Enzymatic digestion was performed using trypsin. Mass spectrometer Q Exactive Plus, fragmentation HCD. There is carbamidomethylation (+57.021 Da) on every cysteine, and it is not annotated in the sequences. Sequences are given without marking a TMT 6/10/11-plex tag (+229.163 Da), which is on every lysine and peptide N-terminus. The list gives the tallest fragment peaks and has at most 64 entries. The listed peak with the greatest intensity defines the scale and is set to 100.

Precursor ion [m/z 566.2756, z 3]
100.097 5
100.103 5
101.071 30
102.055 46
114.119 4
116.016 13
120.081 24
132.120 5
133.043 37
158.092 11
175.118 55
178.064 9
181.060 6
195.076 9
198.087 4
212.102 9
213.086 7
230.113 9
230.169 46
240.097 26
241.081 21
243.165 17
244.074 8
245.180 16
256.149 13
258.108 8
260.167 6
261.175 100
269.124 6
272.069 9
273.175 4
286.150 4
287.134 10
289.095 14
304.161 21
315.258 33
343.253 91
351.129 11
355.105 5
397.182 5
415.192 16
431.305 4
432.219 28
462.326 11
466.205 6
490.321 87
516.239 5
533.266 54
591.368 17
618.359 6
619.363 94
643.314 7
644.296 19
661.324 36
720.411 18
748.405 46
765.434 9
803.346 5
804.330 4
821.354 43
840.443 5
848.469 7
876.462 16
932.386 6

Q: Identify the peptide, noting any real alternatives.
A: IFEEQCQTQER
Probability: 0.99
Alternative assignments: none found

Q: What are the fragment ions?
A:
b3	619.363
b1	343.253
b2	490.321
y1	175.118
y4	533.266
b4	748.405
whole tag	230.169
imm(E)	102.055
y6	821.354
imm(C(cam))	133.043
y5	661.324
a1	315.258
imm(Q)	101.071
y3	432.219
int(EQ-H2O)	240.097
imm(F)	120.081
y2	304.161
y5-NH3	644.296
a4	720.411
a3	591.368
b5	876.462
y3-NH3	415.192
int(QC)	289.095
a2	462.326
y1-NH3	158.092
y2-NH3	287.134
int(QT)	230.113
int(QT-H2O)	212.102
int(EQ)	258.108
y5-H2O	643.314
a5	848.469
y7-NH3	932.386
y7-H2O++	466.205
y4-NH3	516.239
y6-H2O	803.346
y2-H2O	286.150
y6-NH3	804.330

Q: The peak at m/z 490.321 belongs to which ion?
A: The ion at m/z 490.321 is b2, corresponding to the first 2 residues (IF), charge 1+.